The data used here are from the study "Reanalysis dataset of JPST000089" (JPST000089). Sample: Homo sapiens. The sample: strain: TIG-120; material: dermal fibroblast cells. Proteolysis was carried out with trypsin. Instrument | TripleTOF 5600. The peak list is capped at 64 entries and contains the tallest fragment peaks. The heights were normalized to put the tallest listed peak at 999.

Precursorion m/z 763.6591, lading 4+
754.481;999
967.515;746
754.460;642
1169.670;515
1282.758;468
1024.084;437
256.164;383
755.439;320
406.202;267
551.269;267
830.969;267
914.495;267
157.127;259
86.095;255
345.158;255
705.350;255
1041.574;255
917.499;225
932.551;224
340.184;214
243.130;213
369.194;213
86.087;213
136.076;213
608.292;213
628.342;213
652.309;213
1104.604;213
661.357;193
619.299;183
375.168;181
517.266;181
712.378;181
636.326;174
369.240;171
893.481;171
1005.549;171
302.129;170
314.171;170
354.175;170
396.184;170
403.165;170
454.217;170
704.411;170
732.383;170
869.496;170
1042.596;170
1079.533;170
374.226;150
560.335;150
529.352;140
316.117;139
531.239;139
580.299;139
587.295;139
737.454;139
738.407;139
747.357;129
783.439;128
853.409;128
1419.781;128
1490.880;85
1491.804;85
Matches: {"ALALEYALC(cam)LTGDGLAHLQATDPQQLLR": "90%"}
Calculated mass: 3050.5859 Da | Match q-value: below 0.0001 | Source protein: Endoplasmic reticulum transmembrane helix translocase (ATP13A1, Q9HD20) | Position in protein: 802-829 | Organism: Homo sapiens | Stretches of unproven order: A1-A3, L4-Y6, L8-L10, T11-D13, G14-A16, H17-Q19, A20-T21, P23-Q24, Q25-R28
Fragment annotation: 529.352 y_4 | 754.460 y_6 | 869.496 y_7 | 1041.574 y_9 | 1419.781 y_12 | 830.969 y_15++ | 967.515 y_18++ | 256.164 b_3 | 661.357 b_6 | 732.383 b_7 | 314.171 internal ALE | 406.202 internal LEY | 86.095 imm. L/I | 136.076 imm. Y